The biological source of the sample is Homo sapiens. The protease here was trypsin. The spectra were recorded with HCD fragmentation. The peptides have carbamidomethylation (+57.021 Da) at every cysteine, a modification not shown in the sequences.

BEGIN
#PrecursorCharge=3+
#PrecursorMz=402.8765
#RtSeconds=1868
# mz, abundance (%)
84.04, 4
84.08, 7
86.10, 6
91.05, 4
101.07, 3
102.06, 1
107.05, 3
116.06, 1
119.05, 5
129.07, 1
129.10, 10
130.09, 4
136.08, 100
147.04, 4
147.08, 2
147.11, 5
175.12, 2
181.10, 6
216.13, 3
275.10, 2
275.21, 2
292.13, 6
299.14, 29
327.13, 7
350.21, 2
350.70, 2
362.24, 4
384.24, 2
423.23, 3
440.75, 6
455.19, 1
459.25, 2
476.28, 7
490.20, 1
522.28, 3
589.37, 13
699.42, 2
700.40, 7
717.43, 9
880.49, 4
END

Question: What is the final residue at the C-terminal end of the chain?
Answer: Lysine, i.e. K.

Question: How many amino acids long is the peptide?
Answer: 9 amino acid residues.

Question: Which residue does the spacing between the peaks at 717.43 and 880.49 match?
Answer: The peaks are 163.06 apart, matching tyrosine (Y) with residue mass 163.06.

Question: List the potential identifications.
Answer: YYYQLNSKK
ID confidence: 99%

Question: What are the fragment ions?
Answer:
147.11 y1
275.21 y2
362.24 y3
476.28 y4
589.37 y5
717.43 y6
880.49 y7
440.75 y7 2+
522.28 y8 2+
327.13 b2
490.20 b3
129.10 y1-H2O
130.09 y1-NH3
459.25 y4-NH3
699.42 y6-H2O
700.40 y6-NH3
350.21 y6-H2O 2+
350.70 y6-NH3 2+
299.14 a2
216.13 internal-SK
292.13 internal-YQ
455.19 internal-YYQ
84.04 Q-NH3 immonium
84.08 K-NH3 immonium
86.10 L/I immonium
101.07 Q immonium
136.08 Y immonium

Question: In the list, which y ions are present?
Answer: y1, y2, y3, y4, y5, y6, y7 and y8.

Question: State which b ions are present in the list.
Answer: b2 and b3.

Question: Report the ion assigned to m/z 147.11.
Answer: The identity of the m/z 147.11 peak is y1: the last residue (K), charge 1+.

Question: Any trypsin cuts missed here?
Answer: The peptide has 1, after K8.